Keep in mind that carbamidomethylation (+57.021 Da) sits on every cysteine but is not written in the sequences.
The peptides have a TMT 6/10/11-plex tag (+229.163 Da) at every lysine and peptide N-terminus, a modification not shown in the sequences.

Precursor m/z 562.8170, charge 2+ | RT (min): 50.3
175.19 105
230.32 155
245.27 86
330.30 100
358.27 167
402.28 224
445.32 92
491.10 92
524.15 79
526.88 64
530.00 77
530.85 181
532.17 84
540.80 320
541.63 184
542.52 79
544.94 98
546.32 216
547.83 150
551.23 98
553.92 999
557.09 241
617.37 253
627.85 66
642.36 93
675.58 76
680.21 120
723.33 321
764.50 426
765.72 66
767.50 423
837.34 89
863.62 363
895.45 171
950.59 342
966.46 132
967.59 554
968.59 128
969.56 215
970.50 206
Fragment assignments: y1 at 175.19 | y2-NH3 at 245.27 | a1 at 330.30 | b1 at 358.27 | b2 at 445.32 | b3 at 546.32 | parent-H2O^2 at 553.92 | b4 at 617.37 | b5 at 764.50 | y7 at 767.50 | b6 at 863.62 | b7 at 950.59
Ranking:
1) QSTAFVSR | 0.99
PTMs: only the fixed ones
Elemental formula: C46[13C]4H82N13[15N]O15
Precursor error: +0.5 ppm
Bond coverage: 7 of 7
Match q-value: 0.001
Source protein: CCDC77 protein (PAPYR_1818, A0ABQ8UTF5)
Residues: 404-411
Organism: Paratrimastix pyriformis
Order not fixed by the main ion series: none

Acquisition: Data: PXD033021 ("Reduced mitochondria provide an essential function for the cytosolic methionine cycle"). The sample comes from Paratrimastix pyriformis. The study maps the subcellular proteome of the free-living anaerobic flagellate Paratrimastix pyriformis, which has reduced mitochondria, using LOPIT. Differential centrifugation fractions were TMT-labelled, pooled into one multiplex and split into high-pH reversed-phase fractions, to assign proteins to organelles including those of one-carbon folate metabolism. Conditions of this sample: material: cells; tmt channels: differential centrifugation subcellular fractions (LOPIT). Peptides were generated by digestion with trypsin. Spectra were acquired by CID fragmentation; the instrument was Orbitrap Fusion. Fragment tolerance: 0.5 m/z.